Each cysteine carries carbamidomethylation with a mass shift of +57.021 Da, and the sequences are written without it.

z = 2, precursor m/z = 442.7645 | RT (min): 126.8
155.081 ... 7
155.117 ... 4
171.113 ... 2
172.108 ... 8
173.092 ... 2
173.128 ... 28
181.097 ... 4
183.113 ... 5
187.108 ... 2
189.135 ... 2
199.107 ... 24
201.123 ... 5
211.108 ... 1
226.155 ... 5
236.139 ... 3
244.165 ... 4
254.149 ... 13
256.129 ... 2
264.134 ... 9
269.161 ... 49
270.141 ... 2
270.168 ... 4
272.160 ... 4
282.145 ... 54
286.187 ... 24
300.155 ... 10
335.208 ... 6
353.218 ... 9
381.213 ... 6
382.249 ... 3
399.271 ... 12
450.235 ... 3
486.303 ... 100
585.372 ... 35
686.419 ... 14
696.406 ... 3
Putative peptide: AVEVSLPR(+14.02) (about even, 55%); or AVVESLPR(+14.02) (less likely, 20%); or none of these (less likely, 25%)
These differ by one swap of neighbours.
Interpreted peaks (first sequence): 171.113 b_2; 172.108 y_1-17; 173.128 internal-SL-28; 183.113 internal-SL-18; 187.108 internal-VS; 189.135 y_1; 201.123 internal-SL; 269.161 y_2-17; 272.160 a_3; 282.145 b_3-18; 286.187 y_2; 300.155 b_3; 381.213 b_4-18; 382.249 y_3-17; 399.271 y_3; 486.303 y_4; 585.372 y_5

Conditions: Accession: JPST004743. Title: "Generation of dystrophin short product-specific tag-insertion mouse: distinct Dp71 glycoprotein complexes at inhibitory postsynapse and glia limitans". Taxonomy: Mus musculus. Digest: trypsin. The mass spectrometer used was Q Exactive, with HCD as the fragmentation method.